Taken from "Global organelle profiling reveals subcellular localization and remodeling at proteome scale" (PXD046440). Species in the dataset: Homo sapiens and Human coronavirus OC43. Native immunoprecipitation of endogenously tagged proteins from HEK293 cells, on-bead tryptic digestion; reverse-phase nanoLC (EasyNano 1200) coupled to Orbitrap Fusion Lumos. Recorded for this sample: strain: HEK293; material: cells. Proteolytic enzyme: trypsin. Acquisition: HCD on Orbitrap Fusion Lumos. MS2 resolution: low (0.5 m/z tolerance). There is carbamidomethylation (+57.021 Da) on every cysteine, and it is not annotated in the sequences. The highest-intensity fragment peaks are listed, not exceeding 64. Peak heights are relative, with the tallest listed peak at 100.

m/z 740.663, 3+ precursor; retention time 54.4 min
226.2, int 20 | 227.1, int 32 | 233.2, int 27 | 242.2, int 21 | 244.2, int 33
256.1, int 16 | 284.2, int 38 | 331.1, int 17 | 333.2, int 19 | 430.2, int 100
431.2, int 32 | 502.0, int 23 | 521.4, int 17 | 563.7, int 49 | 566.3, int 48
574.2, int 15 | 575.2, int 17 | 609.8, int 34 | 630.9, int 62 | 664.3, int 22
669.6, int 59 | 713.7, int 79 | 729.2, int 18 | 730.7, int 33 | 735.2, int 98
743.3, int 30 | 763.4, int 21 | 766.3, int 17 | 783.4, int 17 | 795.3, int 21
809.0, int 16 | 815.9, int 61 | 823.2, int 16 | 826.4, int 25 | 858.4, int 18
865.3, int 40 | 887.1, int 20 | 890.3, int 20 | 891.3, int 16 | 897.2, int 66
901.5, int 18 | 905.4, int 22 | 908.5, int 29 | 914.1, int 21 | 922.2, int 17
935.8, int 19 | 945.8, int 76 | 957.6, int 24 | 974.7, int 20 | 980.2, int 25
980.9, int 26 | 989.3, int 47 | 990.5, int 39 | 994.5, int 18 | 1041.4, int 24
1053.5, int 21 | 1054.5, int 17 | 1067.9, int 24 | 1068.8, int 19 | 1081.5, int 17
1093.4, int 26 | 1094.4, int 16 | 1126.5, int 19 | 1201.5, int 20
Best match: QDSPYYEHFYM[Oxidation]ALEPWK (prob. 0.99)
PTMs: oxidation on M11 | Calculated mass: 2218.9670 Da | Bond coverage: 10 of 16 | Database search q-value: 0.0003 | Organism: Homo sapiens | Observed mass: 2218.967 Da
Fragment matches: 226.2 b2-18, 227.1 b2-17, 244.2 b2, 331.1 b3, 333.2 y2, 430.2 y3, 431.2 y3 isotope, 574.2 b5-17, 575.2 b9-18^2+, 630.9 y14^3+, 669.6 y10^2+, 743.3 y6, 815.9 y12^2+, 865.3 b7-18, 887.1 b14-18^2+, 890.3 y7, 897.2 y13^2+, 945.8 y14^2+, 989.3 y15^2+, 1053.5 y8, 1054.5 y8 isotope